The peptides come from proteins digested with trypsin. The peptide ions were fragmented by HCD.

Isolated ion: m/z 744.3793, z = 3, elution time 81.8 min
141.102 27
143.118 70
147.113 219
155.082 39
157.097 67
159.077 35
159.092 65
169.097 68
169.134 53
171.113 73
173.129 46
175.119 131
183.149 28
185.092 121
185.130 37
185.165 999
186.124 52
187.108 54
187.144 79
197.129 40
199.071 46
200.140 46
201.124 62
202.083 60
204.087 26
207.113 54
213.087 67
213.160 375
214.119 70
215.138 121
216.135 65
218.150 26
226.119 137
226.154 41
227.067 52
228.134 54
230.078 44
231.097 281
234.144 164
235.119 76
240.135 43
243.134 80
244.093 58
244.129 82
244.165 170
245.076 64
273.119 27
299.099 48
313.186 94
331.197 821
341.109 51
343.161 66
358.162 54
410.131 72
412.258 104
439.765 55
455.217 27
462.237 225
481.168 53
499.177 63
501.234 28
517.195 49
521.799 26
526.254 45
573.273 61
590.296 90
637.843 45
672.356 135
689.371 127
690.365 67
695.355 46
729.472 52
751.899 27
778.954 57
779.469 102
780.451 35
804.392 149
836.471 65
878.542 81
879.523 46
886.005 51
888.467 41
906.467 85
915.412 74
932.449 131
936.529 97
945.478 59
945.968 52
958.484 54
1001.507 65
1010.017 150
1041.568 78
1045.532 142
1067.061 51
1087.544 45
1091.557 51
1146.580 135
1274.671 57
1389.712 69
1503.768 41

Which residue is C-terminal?
Lysine (K)

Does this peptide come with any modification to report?
No.

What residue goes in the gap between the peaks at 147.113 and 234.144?
The residue mass of serine (S) is 87.032, which matches the gap of 87.031.

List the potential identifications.
VLEDNSALDKTLQDVQMPSK (secure)

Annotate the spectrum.
147.113 y1 +K; 234.144 y2 +S; 331.197 y3 +P; 462.237 y4 +M; 590.296 y5 +Q; 689.371 y6 +V; 804.392 y7 +D; 932.449 y8 +Q; 1045.532 y9 +L; 1146.580 y10 +T; 1274.671 y11 +K; 637.843 y11++; 1389.712 y12 +D; 695.355 y12++; 751.899 y13++ +L; 213.160 b2 +VL; 216.135 y2-H2O; 313.186 y3-H2O; 157.097 y3-H2O++; 573.273 y5-NH3; 185.165 a2; 159.077 int. SA; 185.092 int. PS; 185.130 int. AL; 187.144 int. TL-CO; 197.129 int. TL-H2O; 200.140 int. VQ-CO; 202.083 int. NS; 215.138 int. TL; 227.067 int. ED-H2O; 228.134 int. VQ; 230.078 int. DN; 243.134 int. LE; 244.093 int. QD; 244.129 int. DK; 245.076 int. ED; 273.119 int. NSA; 343.161 int. QDV; 358.162 int. LED

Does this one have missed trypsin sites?
1 found, after K10.

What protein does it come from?
Dipeptidyl peptidase 4 (DPP4, A0A3Q2I3I7), residues 509 to 528 (not unique: other genes encoding it, 1).